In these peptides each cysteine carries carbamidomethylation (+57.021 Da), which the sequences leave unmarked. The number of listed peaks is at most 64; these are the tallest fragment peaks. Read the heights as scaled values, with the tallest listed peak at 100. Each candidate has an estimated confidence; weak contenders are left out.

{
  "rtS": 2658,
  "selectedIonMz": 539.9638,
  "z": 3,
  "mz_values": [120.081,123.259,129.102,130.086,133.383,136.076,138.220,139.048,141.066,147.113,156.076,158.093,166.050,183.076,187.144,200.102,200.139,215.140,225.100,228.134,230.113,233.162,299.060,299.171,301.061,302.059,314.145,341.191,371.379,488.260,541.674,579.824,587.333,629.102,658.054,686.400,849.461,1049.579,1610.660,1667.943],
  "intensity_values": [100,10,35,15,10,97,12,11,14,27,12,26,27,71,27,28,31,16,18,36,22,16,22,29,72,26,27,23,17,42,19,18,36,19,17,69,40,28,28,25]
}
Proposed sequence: AQNLAASLYVVFGHK
How sure: 99%
Mods: none | Chemical formula: C75H116N20O20 | Explained intensity: 62% | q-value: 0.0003 | From protein: Fructose-1,6-bisphosphatase class 1 (fbp, O25936) | Precursor neutral mass: 1616.870 Da | Residues the ladder does not order: A1-Q2, L4-A6, S7-L8, G13-H14
Ion assignments: [(120.081, "F immonium"), (129.102, "y1-H2O"), (130.086, "y1-NH3"), (136.076, "Y immonium"), (147.113, "y1"), (183.076, "b2-NH3"), (200.102, "b2"), (200.139, "int NL-CO"), (228.134, "int NL"), (230.113, "int AAS"), (299.171, "int NLA"), (314.145, "b3"), (341.191, "y3"), (488.260, "y4"), (587.333, "y5"), (686.400, "y6"), (849.461, "y7"), (1049.579, "y9")]

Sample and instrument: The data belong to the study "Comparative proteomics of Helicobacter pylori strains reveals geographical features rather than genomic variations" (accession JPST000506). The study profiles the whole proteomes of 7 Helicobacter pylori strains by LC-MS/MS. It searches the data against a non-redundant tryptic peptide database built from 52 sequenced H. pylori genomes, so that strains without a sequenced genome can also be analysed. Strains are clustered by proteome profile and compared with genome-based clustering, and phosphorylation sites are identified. The sample: organism: Helicobacter pylori. Digestion: trypsin.